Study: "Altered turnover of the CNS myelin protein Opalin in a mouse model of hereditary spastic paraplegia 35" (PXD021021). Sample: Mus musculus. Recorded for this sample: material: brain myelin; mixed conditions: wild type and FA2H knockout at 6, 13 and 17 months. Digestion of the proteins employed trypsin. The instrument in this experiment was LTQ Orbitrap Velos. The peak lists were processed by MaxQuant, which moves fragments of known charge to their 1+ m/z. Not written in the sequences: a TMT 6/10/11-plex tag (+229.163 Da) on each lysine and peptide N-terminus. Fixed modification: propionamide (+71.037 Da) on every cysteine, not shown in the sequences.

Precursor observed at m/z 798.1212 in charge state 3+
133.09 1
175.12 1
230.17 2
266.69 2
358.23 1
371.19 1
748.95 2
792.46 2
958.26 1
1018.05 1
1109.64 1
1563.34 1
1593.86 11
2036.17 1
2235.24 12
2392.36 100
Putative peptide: QVEELYQSLLELGEKR
Confidence: 0.60
Neutral mass: 2391.342 Da
Interpreted peaks: 175.12 = y1; 230.17 = intact tag; 266.69 = y2^2; 358.23 = b1; 792.46 = precursor-NH3^3; 1018.05 = y15^2; 1109.64 = b15^2; 2392.36 = precursor